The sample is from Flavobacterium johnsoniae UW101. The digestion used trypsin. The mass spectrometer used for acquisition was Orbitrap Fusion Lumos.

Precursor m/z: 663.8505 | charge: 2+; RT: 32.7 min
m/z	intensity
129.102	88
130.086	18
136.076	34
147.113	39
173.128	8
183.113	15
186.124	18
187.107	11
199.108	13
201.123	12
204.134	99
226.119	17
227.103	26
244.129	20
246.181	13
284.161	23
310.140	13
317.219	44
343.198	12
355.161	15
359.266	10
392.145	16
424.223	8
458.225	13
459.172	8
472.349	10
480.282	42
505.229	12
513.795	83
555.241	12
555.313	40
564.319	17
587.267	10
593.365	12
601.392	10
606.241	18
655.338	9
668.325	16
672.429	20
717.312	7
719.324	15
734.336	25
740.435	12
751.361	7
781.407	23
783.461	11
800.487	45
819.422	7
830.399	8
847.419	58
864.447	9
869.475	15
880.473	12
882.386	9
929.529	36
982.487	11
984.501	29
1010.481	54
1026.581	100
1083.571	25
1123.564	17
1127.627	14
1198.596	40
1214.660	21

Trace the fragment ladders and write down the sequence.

For precursor m/z 663.8505 and charge 2+: neutral mass 1325.686 Da.

y series from the C-terminal end, starting value H2O + H+ (19.018):
y1 147.113: +128.095 = K
y2 204.134: +57.021 = G
y3 317.219: +113.085 = L/I
y4 480.282: +163.063 = Y
y5 593.365: +113.083 = L/I
y6 740.435: +147.070 = F
y7 869.475: +129.040 = E
y8 984.501: +115.026 = D
y9 1083.571: +99.070 = V
y10 1198.596: +115.025 = D
What is left from the last y ion to MH+: 128.10 = K

b ions, from the N-terminus, starting at a proton (1.007):
b2 244.129: +243.122 = a gap (could be D + K, or R + S, in either order)
b3 343.198: +99.069 = V
b4 458.225: +115.027 = D
b5 587.267: +129.042 = E
b6 734.336: +147.069 = F
b7 847.419: +113.083 = L/I
b8 1010.481: +163.062 = Y
b9 1123.564: +113.083 = L/I
Gap from the last b ion to MH+ - H2O: 185.12 = a gap (could be G + K, in either order)

Result: KDVDEFIYIGK, 1325.687 Da (calculated). The masses do not tell L from I, so that choice is not read from the ladders.

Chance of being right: 99%
Assignments: y1-H2O+ 129.102, y1-NH3+ 130.086, imm(Y) 136.076, y1+ 147.113, y2-H2O+ 186.124, y2-NH3+ 187.107, y2+ 204.134, b2-H2O+ 226.119, b2-NH3+ 227.103, b2+ 244.129, y3+ 317.219, b3+ 343.198, int DEF 392.145, int FIY 424.223, b4+ 458.225, int DVDE 459.172, y4+ 480.282, int DEFI 505.229, b5+ 587.267, y5+ 593.365, parent-NH3++ 655.338, b6-NH3+ 717.312, b6+ 734.336, y6+ 740.435, a7+ 819.422, b7-NH3+ 830.399, b7+ 847.419, y7+ 869.475, a8+ 982.487, y8+ 984.501, b8+ 1010.481, y9+ 1083.571, b9+ 1123.564, y10+ 1198.596
Another precursor seems to contribute: ISTPEQAEILVK/2 at m/z 664.38, with b2+ 201.123, y2+ 246.181, y3+ 359.266, y4+ 472.349, y5+ 601.392, y6+ 672.429, y7+ 800.487, y8+ 929.529, y9+ 1026.581, y10+ 1127.627, y11+ 1214.660